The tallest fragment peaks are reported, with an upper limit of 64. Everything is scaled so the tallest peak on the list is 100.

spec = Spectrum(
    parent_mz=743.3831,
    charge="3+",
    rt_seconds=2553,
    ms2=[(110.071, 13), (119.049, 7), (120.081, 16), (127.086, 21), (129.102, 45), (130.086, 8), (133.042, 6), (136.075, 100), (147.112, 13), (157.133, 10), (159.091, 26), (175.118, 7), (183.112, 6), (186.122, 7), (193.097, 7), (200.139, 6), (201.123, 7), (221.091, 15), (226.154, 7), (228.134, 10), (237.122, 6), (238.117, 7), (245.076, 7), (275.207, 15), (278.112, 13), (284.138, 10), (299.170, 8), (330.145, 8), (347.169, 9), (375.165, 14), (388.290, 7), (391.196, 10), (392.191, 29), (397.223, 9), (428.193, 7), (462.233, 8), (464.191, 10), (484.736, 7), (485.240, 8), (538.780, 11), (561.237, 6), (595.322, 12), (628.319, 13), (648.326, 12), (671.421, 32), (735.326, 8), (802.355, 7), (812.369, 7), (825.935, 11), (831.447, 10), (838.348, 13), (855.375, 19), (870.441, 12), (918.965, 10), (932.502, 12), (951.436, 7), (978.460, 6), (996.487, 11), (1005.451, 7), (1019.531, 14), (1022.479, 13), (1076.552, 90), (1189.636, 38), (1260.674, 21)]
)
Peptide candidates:
- (carb)-YGKWYNLAIGSTC(cam)PWLKK (99%)
Molecular formula: C105H154N26O26S
Calculated mass: 2227.1248 Da
Matched intensity: 74%
Protein match: Protein AMBP (AMBP, P02760)
Annotation:
y(1): 147.112
y(2): 275.207
y(3): 388.290
y(5): 671.421
y(6): 831.447
y(7): 932.502
y(8): 1019.531
y(9): 1076.552
y(9)^2: 538.780
y(10): 1189.636
y(10)^2: 595.322
y(11): 1260.674
y(14)^2: 825.935
y(15)^2: 918.965
b(3): 392.191
b(6): 855.375
b(6)^2: 428.193
b(7)^2: 484.736
y(1)-H2O: 129.102
y(1)-NH3: 130.086
b(3)-NH3: 375.165
b(6)-NH3: 838.348
b(7)-NH3: 951.436
b(8)-NH3: 1022.479
internal GK: 186.122
internal NL-CO: 200.139
internal NL: 228.134
internal YN: 278.112
internal PW: 284.138
internal NLA: 299.170
internal YNL: 391.196
internal PWL: 397.223
internal YNLA: 462.233
internal WYN: 464.191
Imm-C(cam): 133.042
Imm-Y: 136.075
Imm-W: 159.091
b(7)^2 M+1: 485.240

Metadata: This sample is of Homo sapiens origin. Sample details: material: urine; clinical group: healthy; extract: protein fraction (ultrafiltration retentate, digested); fraction: fraction 7-9; method: LC-MS/MS, Q Exactive. Fragmentation = HCD.